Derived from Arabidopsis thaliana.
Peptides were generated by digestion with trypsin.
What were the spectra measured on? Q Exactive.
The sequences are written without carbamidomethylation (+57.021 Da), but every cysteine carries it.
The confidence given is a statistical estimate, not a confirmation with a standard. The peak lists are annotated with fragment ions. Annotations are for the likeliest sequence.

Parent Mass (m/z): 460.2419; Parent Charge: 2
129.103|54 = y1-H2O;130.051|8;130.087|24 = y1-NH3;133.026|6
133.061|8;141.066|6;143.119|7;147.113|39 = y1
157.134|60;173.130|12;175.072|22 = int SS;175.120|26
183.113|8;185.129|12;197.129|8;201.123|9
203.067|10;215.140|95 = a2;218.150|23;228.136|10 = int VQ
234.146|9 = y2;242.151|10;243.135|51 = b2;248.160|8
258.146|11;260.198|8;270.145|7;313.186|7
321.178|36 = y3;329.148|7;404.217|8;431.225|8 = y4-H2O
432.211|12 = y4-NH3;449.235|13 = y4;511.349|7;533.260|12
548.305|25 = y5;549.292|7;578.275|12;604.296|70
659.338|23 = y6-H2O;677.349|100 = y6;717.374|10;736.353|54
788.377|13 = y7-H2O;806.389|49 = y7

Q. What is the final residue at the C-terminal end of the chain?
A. Lysine, symbol K.

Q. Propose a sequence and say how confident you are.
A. LEEVQSSK
ID confidence: secure, 99%

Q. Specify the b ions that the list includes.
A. b2.